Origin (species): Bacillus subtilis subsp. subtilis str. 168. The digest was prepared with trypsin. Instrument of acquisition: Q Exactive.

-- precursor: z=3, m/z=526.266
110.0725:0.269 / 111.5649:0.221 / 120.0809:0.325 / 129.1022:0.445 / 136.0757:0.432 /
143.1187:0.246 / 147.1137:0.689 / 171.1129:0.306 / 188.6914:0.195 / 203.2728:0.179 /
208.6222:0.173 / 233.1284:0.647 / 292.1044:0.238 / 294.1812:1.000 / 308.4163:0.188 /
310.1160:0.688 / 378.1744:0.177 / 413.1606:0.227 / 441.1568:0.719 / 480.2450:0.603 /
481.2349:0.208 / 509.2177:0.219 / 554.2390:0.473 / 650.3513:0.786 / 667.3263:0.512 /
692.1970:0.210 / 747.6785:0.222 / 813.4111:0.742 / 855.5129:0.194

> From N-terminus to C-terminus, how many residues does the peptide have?
Number of residues: 14.

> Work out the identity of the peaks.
{"H immonium": 110.0725, "F immonium": 120.0809, "y1-H2O": 129.1022, "Y immonium": 136.0757, "internal GL-CO": 143.1187, "y1": 147.1137, "internal GL": 171.1129, "b3-H2O": 292.1044, "y2": 294.1812, "b3": 310.1160, "a4": 413.1606, "b4": 441.1568, "y4": 480.2450, "b5": 554.2390, "y6": 650.3513, "b6": 667.3263, "y7": 813.4111}

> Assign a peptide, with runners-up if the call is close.
GDHMLLPYGLGEFK
Confidence: very high

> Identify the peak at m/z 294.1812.
The peak at m/z 294.1812 comes from y2, that is, the last 2 residues (FK), charge 1+.

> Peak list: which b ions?
b3, b4, b5 and b6.

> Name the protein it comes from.
Mannose-6-phosphate isomerase ManA (manA, O31646), residues 290 to 303.